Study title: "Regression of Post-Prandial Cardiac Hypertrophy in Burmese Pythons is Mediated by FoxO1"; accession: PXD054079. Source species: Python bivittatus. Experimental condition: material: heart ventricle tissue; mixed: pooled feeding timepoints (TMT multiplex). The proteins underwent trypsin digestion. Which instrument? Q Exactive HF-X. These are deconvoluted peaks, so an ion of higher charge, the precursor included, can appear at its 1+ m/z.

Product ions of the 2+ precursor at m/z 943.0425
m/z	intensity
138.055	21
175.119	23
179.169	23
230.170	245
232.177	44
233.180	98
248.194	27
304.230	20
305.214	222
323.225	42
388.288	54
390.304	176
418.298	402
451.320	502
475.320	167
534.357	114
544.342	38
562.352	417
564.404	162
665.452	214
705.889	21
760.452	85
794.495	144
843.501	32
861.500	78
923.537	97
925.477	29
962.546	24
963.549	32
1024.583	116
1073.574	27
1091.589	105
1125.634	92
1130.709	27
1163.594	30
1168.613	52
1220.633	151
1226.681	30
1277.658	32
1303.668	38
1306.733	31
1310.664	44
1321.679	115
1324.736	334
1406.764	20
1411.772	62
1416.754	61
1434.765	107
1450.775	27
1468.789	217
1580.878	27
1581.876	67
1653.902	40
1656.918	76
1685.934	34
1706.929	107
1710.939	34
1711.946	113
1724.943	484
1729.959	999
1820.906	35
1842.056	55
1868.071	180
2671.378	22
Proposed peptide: (+304.21)-LGSPTTTEETLK(+304.21), 99%
Chemical formula: C70[13C]14H143N15[15N]4O28 | Monoisotopic mass: 1884.0701 Da | Backbone bonds with an ion: 11 of 11 | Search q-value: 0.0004 | Protein: F-actin-monooxygenase MICAL3 isoform X1 (LOC103064154, A0A9F2WFA3) | Protein's organism: Python bivittatus
Identified fragments:
138.055	21	unassigned
175.119	23	unassigned
179.169	23	unassigned
230.170	245	unassigned
232.177	44	unassigned
233.180	98	unassigned
248.194	27	unassigned
304.230	20	unassigned
305.214	222	cleaved tag
323.225	42	unassigned
388.288	54	unassigned
390.304	176	a1
418.298	402	b1
451.320	502	y1
475.320	167	b2
534.357	114	a3
544.342	38	b3-H2O
562.352	417	b3
564.404	162	y2
665.452	214	y3
705.889	21	y10++
760.452	85	b5
794.495	144	y4
843.501	32	unassigned
861.500	78	b6
923.537	97	y5
925.477	29	unassigned
962.546	24	b7
963.549	32	unassigned
1024.583	116	y6
1073.574	27	b8-H2O
1091.589	105	b8
1125.634	92	y7
1130.709	27	unassigned
1163.594	30	unassigned
1168.613	52	unassigned
1220.633	151	b9
1226.681	30	y8
1277.658	32	unassigned
1303.668	38	b10-H2O
1306.733	31	unassigned
1310.664	44	unassigned
1321.679	115	b10
1324.736	334	unassigned
1406.764	20	a11
1411.772	62	unassigned
1416.754	61	b11-H2O
1434.765	107	b11
1450.775	27	unassigned
1468.789	217	unassigned
1580.878	27	unassigned
1581.876	67	unassigned
1653.902	40	unassigned
1656.918	76	unassigned
1685.934	34	unassigned
1706.929	107	unassigned
1710.939	34	unassigned
1711.946	113	unassigned
1724.943	484	unassigned
1729.959	999	unassigned
1820.906	35	unassigned
1842.056	55	unassigned
1868.071	180	unassigned
2671.378	22	unassigned